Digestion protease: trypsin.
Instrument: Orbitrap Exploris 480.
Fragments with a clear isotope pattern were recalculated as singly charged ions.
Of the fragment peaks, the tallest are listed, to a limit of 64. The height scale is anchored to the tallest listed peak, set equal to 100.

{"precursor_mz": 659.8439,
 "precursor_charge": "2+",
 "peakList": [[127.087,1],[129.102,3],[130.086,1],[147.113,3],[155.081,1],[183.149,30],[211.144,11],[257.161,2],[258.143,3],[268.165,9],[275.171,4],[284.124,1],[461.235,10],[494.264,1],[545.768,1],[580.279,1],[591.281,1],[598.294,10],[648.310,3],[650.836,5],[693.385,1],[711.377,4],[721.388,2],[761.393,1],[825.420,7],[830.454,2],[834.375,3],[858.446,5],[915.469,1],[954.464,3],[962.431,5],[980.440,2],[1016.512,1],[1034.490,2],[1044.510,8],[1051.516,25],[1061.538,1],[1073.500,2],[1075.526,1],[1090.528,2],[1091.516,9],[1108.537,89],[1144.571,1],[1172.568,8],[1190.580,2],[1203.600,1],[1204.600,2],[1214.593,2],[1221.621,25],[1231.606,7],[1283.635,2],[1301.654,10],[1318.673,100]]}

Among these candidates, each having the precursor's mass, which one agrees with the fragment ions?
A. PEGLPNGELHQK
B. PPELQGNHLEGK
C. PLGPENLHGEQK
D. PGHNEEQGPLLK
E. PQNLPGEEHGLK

C, sequence PLGPENLHGEQK.

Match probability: 99%
Peaks accounted for: 147.11 y1, 275.17 y2, 461.24 y4, 598.29 y5, 711.38 y6, 825.42 y7, 954.46 y8, 1051.52 y9, 1108.54 y10, 1221.62 y11, 211.14 b2, 268.17 b3, 494.26 b5, 721.39 b7, 858.45 b8, 915.47 b9, 1044.51 b10, 1172.57 b11, 129.10 y1-H2O, 130.09 y1-NH3, 257.16 y2-H2O, 258.14 y2-NH3, 580.28 y5-H2O, 1034.49 y9-NH3, 1090.53 y10-H2O, 1091.52 y10-NH3, 545.77 y10-H2O++, 1203.60 y11-H2O, 1204.60 y11-NH3, 591.28 b6-NH3, 183.15 a2, 830.45 a8, 1016.51 a10, 1144.57 a11, 650.84 parent-H2O++, 1318.67 parent, 127.09 int(GP-CO), 155.08 int(GP), 284.12 int(GPE), 648.31 int(PENLHG)